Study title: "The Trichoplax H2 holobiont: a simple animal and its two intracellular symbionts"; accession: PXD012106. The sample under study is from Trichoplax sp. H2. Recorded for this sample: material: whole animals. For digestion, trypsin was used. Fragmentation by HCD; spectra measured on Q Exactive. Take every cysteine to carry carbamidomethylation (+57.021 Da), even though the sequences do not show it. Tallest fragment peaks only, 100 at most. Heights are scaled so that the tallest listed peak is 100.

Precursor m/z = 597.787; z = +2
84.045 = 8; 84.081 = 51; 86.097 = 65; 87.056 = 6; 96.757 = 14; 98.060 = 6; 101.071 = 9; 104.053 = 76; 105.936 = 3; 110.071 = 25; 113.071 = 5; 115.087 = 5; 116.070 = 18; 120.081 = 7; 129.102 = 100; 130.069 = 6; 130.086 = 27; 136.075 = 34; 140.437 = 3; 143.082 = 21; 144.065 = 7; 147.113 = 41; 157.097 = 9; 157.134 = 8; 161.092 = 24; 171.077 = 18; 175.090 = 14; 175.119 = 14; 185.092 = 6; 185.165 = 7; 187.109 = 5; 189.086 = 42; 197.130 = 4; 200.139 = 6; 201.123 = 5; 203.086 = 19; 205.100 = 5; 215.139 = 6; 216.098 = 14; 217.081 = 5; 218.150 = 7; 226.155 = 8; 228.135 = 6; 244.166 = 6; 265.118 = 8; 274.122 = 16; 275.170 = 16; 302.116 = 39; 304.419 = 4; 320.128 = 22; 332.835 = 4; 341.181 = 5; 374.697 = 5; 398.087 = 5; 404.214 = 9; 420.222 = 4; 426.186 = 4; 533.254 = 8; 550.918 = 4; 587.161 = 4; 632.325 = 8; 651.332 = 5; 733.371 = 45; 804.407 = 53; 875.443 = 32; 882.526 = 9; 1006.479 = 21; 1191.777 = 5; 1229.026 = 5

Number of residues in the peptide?
Residue count: 12.

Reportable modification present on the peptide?
No modifications to list.

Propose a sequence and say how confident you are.
STMAATVEEGAK - confident

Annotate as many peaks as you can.
ion	m/z
immonium E-H2O	84.045
immonium K-NH3	84.081
immonium M	104.053
int. AA-CO	115.087
y1-H2O	129.102
y1-NH3	130.086
int. AA	143.082
y1	147.113
a2	161.092
b2-H2O	171.077
int. MA-CO	175.090
b2	189.086
y2-H2O	200.139
y2-NH3	201.123
int. MA	203.086
y2	218.150
int. MAA	274.122
y3	275.170
b3-H2O	302.116
b3	320.128
y4	404.214
y5	533.254
y6	632.325
y7	733.371
y8	804.407
y9	875.443
y10	1006.479